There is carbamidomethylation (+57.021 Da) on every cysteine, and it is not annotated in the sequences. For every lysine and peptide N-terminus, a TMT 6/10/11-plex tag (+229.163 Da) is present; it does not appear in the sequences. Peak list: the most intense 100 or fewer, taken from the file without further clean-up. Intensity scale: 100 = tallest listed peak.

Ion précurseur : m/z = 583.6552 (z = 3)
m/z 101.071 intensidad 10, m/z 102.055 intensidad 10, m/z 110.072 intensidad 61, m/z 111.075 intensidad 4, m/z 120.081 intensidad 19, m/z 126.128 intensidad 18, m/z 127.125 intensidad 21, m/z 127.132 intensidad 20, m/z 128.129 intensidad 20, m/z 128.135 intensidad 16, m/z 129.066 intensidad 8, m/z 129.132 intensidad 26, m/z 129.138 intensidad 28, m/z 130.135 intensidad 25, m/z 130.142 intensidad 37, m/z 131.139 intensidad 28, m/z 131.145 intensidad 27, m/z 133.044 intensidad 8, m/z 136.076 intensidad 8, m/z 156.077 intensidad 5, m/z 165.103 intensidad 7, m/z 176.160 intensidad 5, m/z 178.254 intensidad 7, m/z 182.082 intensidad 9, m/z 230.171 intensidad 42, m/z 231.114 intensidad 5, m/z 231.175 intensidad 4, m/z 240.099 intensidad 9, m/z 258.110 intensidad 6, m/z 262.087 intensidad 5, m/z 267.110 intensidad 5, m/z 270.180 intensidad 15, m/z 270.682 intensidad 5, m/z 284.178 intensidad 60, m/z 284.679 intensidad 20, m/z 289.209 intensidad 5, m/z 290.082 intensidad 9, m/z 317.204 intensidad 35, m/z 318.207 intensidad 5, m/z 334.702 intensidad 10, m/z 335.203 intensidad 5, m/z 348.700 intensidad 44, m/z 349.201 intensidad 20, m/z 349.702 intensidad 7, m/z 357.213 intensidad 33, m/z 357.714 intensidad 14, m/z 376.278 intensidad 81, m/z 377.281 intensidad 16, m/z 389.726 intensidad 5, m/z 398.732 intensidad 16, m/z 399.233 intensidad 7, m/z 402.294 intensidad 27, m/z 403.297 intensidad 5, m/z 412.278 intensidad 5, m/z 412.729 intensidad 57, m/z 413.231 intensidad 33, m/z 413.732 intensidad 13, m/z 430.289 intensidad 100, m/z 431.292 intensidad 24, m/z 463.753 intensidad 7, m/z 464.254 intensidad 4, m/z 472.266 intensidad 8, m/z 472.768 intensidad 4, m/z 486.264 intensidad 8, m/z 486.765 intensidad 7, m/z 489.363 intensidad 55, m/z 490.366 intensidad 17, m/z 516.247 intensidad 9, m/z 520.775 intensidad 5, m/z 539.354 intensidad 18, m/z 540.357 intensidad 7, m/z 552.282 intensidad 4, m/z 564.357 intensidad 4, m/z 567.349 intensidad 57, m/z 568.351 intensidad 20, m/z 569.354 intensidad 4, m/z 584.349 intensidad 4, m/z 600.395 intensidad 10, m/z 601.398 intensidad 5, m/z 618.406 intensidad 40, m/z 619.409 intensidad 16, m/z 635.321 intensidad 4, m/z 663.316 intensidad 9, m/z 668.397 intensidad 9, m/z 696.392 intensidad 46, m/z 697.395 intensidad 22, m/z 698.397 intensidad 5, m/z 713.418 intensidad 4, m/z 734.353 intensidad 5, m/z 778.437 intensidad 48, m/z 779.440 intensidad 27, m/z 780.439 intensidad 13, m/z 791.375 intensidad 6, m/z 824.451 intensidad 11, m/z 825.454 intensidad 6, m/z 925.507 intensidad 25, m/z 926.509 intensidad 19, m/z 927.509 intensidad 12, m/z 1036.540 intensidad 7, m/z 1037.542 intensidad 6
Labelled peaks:
430.289: b2
376.278: y1
110.072: Imm-H
284.178: b3(2+)
412.729: b5(2+)
567.349: b3
489.363: y2
778.437: y4
696.392: b4
348.700: b4(2+)
230.171: whole tag
618.406: y3
130.142: reporter
317.204: b1
413.231: b5(2+) 13C
129.138: reporter
131.139: reporter
131.145: reporter
402.294: a2
779.440: y4 13C
129.132: reporter
925.507: y5
130.135: reporter
431.292: b2 13C
697.395: b4 13C
127.125: reporter
127.132: reporter
349.201: b4(2+) 13C
568.351: b3 13C
284.679: b3(2+) 13C
128.129: reporter
926.509: y5 13C
120.081: Imm-F
539.354: a3
126.128: reporter
490.366: y2 13C
619.409: y3 13C
128.135: reporter
377.281: y1 13C
780.439: y4 13C2
413.732: b5(2+) 13C2
927.509: y5 13C2
824.451: b5
101.071: Imm-Q
600.395: y3-18
102.055: Imm-E
240.099: EQ-18 internal
290.082: CE internal
668.397: a4
133.044: Imm-C(cam)
486.264: b6(2+)
540.357: a3 13C
349.702: b4(2+) 13C2
486.765: b6(2+) 13C
1036.540: y6-17
825.454: b5 13C
1037.542: y6-17 13C
258.110: EQ internal
289.209: a1
262.087: CE-28 internal
389.726: y4(2+)
698.397: b4 13C2
403.297: a2 13C
318.207: b1 13C
267.110: HE internal
601.398: y3-18 13C
412.278: b2-18
569.354: b3 13C2
111.075: Imm-H 13C
231.175: whole tag 13C
Putative peptide: SIHEQFCEIK
Chance of being right: 0.99
Modifications: only the fixed ones
Molecular formula: C72[13C]8H127N17[15N]2O22S
Precursor error: +6.0 ppm
Matched intensity: 87%
Bonds covered: 9 of 9
Protein's organism: Desulfitobacterium hafniense
Measured neutral mass: 1747.944 Da
Residues the ladder does not order: none

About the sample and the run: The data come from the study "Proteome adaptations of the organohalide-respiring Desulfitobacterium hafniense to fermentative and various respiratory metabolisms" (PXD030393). organism=Desulfitobacterium hafniense DCB-2. Sample details: strain: DCB-2; material: cells; extract: OFF-Gel peptide fraction; fraction: 05. Proteins were cut into peptides with trypsin. Data were collected with HCD fragmentation on Orbitrap Fusion Lumos.